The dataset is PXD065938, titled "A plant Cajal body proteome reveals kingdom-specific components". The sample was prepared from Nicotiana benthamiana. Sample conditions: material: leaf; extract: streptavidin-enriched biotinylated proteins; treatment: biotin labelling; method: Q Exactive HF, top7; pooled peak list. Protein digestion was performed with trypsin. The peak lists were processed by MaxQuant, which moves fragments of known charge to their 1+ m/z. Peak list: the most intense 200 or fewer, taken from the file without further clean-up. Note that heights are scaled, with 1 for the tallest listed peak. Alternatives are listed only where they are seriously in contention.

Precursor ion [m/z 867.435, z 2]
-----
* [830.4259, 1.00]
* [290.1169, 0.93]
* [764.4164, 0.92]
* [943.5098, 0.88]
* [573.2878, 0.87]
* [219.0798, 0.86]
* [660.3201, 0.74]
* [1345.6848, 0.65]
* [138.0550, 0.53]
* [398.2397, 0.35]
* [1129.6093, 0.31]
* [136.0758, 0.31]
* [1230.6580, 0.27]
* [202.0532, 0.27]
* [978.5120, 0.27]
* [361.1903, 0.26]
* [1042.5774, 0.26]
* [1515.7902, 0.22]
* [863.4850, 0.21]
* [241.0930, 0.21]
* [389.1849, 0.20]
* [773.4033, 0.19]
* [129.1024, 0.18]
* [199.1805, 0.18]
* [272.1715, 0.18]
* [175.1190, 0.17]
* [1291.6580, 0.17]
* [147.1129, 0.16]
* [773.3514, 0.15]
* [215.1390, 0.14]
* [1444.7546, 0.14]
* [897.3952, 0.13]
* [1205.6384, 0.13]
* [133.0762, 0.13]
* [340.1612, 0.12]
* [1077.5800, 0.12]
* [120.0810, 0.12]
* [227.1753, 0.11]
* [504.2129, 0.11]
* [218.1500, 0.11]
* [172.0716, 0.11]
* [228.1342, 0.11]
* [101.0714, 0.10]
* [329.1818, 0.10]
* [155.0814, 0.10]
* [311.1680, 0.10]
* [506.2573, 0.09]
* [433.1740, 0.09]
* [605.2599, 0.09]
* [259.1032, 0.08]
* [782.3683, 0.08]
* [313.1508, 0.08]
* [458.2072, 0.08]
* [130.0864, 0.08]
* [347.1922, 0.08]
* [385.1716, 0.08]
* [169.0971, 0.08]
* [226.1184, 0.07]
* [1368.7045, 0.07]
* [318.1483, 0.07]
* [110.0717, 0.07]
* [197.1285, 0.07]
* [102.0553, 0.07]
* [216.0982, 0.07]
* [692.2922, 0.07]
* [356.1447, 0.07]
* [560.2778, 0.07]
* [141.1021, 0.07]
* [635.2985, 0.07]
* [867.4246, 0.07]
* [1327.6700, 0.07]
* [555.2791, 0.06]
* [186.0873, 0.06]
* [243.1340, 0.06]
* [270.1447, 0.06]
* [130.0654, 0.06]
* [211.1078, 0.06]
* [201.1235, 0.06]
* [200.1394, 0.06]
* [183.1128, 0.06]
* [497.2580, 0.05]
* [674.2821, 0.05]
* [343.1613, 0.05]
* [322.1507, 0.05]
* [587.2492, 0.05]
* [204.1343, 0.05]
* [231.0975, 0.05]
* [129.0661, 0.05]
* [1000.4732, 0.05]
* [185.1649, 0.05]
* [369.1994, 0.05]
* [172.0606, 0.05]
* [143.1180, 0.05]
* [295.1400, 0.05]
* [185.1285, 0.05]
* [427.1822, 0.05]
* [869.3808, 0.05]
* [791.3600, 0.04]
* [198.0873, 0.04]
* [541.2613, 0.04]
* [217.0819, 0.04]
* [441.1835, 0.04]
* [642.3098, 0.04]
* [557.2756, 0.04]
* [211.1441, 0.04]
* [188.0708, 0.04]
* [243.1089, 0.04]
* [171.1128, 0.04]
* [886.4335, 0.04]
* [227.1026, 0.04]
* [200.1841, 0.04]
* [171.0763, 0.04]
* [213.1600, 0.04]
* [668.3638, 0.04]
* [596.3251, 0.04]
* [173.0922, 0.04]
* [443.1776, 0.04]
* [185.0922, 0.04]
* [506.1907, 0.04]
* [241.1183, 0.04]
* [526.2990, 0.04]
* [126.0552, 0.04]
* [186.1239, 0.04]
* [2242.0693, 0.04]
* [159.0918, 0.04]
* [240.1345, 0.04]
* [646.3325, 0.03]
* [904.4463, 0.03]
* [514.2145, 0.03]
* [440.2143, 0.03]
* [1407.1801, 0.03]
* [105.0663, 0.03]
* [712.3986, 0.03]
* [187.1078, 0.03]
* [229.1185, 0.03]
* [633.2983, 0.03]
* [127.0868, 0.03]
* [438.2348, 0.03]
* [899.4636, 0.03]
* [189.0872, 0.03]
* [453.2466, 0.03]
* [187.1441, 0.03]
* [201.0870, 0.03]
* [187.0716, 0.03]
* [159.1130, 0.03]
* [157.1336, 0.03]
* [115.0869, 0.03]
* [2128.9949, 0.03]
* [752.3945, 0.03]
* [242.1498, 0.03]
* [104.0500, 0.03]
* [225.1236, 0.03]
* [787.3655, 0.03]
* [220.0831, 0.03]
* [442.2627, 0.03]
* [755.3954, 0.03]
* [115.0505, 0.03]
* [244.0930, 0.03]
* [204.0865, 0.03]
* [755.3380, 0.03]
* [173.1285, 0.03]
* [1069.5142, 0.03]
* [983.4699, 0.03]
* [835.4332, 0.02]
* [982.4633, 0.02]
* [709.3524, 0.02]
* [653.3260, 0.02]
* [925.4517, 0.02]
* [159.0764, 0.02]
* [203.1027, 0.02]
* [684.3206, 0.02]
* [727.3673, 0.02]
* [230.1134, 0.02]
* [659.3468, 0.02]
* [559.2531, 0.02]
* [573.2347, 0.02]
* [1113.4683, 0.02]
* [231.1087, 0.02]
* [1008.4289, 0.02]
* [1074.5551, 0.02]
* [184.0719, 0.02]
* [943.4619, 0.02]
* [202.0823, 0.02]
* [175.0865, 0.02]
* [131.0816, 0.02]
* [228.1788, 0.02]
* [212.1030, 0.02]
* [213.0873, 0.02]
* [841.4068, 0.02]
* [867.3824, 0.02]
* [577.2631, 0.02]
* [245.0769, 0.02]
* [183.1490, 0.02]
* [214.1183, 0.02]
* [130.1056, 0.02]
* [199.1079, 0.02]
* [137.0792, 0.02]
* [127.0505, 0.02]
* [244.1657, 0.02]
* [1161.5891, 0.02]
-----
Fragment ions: 147.1129 = y1; 218.1500 = y2; 347.1922 = y3; 573.2878 = y5; 660.3201 = y6; 773.4033 = y7; 830.4259 = y8; 943.5098 = y9; 1042.5774 = y10; 1129.6093 = y11; 1230.6580 = y12; 1345.6848 = y13; 1444.7546 = y14; 1515.7902 = y15; 219.0798 = b2; 290.1169 = b3; 389.1849 = b4; 504.2129 = b5; 605.2599 = b6; 692.2922 = b7; 791.3600 = b8; 904.4463 = b9; 1074.5551 = b11; 1161.5891 = b12; 129.1024 = y1-18; 130.0864 = y1-17; 200.1394 = y2-18; 201.1235 = y2-17; 329.1818 = y3-18; 555.2791 = y5-18; 642.3098 = y6-18; 755.3954 = y7-18; 1327.6700 = y13-18; 155.0814 = b2-64; 226.1184 = b3-64; 440.2143 = b5-64; 541.2613 = b6-64; 587.2492 = b6-18; 674.2821 = b7-18; 727.3673 = b8-64; 773.3514 = b8-18; 886.4335 = b9-18; 943.4619 = b10-18; 361.1903 = a4; 577.2631 = a6; 835.4332 = parent-64^2; 143.1180 = int. AV-28; 159.1130 = int. SV-28; 169.0971 = int. SV-18; 171.0763 = int. TS-18; 171.1128 = int. AV; 173.0922 = int. EA-28; 185.0922 = int. SP; 185.1649 = int. VL-28; 187.1078 = int. SV; 189.0872 = int. TS; 199.1079 = int. PE-28; 201.0870 = int. EA; 213.1600 = int. VL; 217.0819 = int. DT; 227.1026 = int. PE; 318.1483 = int. M[Oxidation]AV; 356.1447 = int. PEE; 427.1822 = int. PEEA; 433.1740 = int. M[Oxidation]AVD; 443.1776 = int. SPEE; 102.0553 = E immonium; 130.1056 = y1-18 13C; 220.0831 = b2 13C
Candidate: AM[Oxidation]AVDTSVLGLSPEEAK - very strong
Modifications: oxidation on M2 | Theoretical neutral mass: 1732.8553 Da | Explained intensity: 54% | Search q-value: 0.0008 | Neutral mass: 1732.855 Da | Residues the ladder does not order: A1-M2, P13-E14